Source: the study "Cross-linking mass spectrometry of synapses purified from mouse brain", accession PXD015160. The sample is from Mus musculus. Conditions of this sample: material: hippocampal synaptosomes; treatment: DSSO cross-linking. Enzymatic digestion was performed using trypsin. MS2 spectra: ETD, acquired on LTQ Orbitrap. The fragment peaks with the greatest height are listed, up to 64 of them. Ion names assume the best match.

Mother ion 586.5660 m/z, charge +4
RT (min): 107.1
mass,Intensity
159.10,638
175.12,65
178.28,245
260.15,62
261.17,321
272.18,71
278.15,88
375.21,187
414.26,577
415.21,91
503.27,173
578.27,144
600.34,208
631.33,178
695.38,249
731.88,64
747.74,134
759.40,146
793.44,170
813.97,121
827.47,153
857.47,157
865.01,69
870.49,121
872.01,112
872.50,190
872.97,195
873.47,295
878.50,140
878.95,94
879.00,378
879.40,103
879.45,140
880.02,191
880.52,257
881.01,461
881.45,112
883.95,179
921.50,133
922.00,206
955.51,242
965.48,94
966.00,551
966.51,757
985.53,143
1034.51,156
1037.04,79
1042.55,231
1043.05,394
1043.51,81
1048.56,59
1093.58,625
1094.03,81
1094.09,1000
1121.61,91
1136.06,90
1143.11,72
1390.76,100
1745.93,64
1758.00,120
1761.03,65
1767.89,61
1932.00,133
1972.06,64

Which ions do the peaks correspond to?
175.12	y1 +R
159.10	z1 +R
272.18	z2 +L
414.26	z4 +AA
600.34	z5 +W
827.47	z7 +NI
695.38	z13++
793.44	z15++ +VP
857.47	z16++ +Q
921.50	z17++ +Q
985.53	z18++ +Q
1042.55	z19++ +N
261.17	c2 +SR
375.21	c3 +N
503.27	c4 +Q
631.33	c5 +Q
955.51	c8 +QVP
872.97	c16++
966.00	c17++ +W
1037.04	c19++ +AA
1093.58	c20++ +L
1390.76	z13+H
873.47	c16++ isotope
922.00	z17++ isotope
966.51	c17++ isotope
1043.05	z19++ isotope
1094.09	c20++ isotope

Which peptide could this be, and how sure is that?
SRNQQQVPHPAISGNIWAALR (confidence 99%)

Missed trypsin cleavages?
Yes, 1: after R2.

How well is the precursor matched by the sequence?
The computed m/z is 586.5662; the error is therefore -0.3 ppm.

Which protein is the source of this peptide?
PEX5-related protein (Pex5l, Q8C437), residues 516 to 536.